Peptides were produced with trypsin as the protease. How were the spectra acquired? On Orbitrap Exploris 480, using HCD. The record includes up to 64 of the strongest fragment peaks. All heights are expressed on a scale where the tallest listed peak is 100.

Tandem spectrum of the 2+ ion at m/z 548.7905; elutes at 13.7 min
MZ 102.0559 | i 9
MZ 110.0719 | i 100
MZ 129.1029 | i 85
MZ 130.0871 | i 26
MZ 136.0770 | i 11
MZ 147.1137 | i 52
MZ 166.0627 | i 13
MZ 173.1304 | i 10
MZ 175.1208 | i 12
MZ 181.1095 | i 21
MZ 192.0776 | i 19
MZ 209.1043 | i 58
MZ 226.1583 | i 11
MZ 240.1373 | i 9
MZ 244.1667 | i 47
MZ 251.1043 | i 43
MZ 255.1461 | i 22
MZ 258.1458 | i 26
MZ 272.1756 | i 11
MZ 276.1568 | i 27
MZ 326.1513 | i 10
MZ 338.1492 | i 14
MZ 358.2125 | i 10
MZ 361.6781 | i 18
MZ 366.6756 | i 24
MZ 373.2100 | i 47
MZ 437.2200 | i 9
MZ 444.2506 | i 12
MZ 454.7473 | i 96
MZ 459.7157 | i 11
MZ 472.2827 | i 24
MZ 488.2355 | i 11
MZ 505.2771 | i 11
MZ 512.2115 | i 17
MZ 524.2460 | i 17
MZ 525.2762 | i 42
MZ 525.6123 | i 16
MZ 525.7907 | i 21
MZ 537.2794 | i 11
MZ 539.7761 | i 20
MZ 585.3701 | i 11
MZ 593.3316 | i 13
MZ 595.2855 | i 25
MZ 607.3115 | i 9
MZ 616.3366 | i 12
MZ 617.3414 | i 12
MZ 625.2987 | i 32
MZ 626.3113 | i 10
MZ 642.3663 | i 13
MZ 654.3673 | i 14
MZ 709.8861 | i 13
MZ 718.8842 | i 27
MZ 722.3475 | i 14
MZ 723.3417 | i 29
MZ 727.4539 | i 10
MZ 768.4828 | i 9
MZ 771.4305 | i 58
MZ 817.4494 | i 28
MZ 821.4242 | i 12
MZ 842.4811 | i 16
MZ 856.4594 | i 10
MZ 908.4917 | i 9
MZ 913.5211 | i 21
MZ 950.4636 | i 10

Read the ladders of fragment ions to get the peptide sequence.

Precursor at m/z 548.7905 and 2+, hence neutral mass 1095.566 Da.

y ladder from the C-terminus, baseline water + proton = 19.018:
y1 147.1137: +128.0959 = K
y2 276.1568: +129.0431 = E
y4 472.2827: +196.1259 = maybe P + V; order not shown
y5 585.3701: +113.0874 = L/I
y? 771.4305: +186.0604 = maybe W, or A + D, or E + G; order not shown
y? 908.4917: +137.0612 = H
Gap from the last y ion to MH+: 188.08 = maybe S + T; order not shown

b ladder (N-terminus first), start = proton (1.007):
b? 326.1513: +325.1440 = residues not identified by this step
b? 512.2115: +186.0602 = maybe W, or A + D, or E + G; order not shown
b? 625.2987: +113.0872 = L/I
b? 722.3475: +97.0488 = P
b? 821.4242: +99.0767 = V
b? 950.4636: +129.0394 = E
Taking water and the last b ion from MH+ leaves 128.10 = K

Result: [188.08 Da]H[186.0602 Da]LPVEK, incomplete where a mass is shown. Each L may be isoleucine.

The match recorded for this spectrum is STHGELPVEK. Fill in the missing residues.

Gap 188.08 -> ST (188.080)
Gap 186.0602 -> GE (186.064)
Whole peptide: calculated 1095.556 Da, measured 1095.566.

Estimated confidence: 0.99
Peaks accounted for: 102.0559 -> imm E, 110.0719 -> imm H, 129.1029 -> y1-H2O+, 130.0871 -> y1-NH3+, 147.1137 -> y1+, 258.1458 -> y2-H2O+, 276.1568 -> y2+, 326.1513 -> b3+, 361.6781 -> b7++, 437.2200 -> HGEL internal, 454.7473 -> y8++, 472.2827 -> y4+, 505.2771 -> y9++, 512.2115 -> b5+, 539.7761 -> p-H2O++, 585.3701 -> y5+, 625.2987 -> b6+, 722.3475 -> b7+, 771.4305 -> y7+, 821.4242 -> b8+, 908.4917 -> y8+, 950.4636 -> b9+